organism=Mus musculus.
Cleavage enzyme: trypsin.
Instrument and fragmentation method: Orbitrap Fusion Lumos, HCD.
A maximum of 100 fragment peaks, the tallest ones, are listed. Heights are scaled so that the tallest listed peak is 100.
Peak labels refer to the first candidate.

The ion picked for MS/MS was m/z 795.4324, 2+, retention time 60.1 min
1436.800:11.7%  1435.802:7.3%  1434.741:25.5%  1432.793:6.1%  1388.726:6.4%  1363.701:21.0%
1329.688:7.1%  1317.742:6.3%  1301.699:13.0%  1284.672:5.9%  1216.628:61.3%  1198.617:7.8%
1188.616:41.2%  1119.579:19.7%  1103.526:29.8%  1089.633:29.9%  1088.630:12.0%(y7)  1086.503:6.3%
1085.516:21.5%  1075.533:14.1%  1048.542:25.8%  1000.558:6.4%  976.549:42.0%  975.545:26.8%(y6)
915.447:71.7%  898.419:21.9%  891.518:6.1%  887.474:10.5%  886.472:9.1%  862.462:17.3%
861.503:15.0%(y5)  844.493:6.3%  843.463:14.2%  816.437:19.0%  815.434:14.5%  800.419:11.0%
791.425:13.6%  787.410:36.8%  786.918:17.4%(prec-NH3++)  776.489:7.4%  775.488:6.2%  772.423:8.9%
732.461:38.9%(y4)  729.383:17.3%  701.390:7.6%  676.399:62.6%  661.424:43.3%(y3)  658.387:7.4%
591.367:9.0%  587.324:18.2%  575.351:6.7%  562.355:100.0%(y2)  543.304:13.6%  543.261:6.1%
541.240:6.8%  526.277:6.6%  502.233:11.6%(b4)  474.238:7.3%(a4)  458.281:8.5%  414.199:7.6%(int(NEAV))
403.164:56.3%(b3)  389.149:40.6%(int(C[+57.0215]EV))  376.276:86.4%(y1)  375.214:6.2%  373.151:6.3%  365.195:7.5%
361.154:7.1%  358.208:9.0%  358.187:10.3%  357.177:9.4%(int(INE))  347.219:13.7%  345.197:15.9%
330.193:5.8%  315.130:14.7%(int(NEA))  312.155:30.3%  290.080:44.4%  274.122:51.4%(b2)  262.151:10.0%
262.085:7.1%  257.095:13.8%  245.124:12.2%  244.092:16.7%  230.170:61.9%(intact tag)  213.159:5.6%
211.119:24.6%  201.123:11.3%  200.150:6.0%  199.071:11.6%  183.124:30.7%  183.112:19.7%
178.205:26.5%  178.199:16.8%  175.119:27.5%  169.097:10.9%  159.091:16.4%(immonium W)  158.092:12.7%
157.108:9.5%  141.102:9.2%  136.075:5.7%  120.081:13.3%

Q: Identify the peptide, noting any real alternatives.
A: IC[+57.0215]EVINEAVWK[+229.1629]
Assignment confidence: 0.99
Alternative assignments: nothing close

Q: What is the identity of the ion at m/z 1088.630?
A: The signal at m/z 1088.630 is annotated y7: the last 7 residues (INEAVWK), charge 1+.

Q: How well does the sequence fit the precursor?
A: With a calculated m/z of 795.4316, the error comes to +1.0 ppm.

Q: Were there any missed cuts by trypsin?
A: No missed cleavages.

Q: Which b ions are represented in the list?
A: b2, b3 and b4.